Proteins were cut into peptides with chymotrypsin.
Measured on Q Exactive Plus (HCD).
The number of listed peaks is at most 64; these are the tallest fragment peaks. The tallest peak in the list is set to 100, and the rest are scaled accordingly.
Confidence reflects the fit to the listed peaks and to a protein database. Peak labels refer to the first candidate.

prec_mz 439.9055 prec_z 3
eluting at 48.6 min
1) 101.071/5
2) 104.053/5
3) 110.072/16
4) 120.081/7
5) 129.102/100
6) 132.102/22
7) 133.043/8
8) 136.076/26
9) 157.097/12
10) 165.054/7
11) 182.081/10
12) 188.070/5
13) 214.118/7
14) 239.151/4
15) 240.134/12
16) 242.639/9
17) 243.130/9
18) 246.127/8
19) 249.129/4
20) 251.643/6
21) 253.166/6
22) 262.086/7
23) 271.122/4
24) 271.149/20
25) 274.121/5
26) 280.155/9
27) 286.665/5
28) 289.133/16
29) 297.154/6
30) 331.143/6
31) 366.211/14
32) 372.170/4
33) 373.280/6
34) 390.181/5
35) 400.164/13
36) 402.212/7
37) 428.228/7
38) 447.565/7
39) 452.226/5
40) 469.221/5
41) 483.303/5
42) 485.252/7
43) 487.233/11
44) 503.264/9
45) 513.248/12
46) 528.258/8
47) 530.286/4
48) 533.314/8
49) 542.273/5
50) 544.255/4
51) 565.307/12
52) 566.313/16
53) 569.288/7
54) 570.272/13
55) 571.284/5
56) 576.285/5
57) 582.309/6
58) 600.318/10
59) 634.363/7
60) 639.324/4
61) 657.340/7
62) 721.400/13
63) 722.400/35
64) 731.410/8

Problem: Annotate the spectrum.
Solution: 132.102 [y_1 +L], 373.280 [y_3 +KI], 533.314 [y_4 +C[+57.0215]], 634.363 [y_5 +T], 731.410 [y_6 +P], 366.211 [y_6^2], 530.286 [b_4], 239.151 [b_2-H2O], 240.134 [b_2-NH3], 120.081 [b_2-H2O^2], 400.164 [b_3-NH3], 513.248 [b_4-NH3], 569.288 [b_5-H2O], 570.272 [b_5-NH3], 528.258 [b_9-H2O^2], 101.071 [a_1], 331.143 [int. C[+57.0215]LG], 372.170 [int. TC[+57.0215]K-H2O], 390.181 [int. TC[+57.0215]K], 487.233 [int. PTC[+57.0215]K], 503.264 [int. TC[+57.0215]KI], 600.318 [int. PTC[+57.0215]KI], 133.043 [immonium C(cam)]

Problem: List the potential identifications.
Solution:
1. QKC[+57.0215]LGPTC[+57.0215]KIL	0.99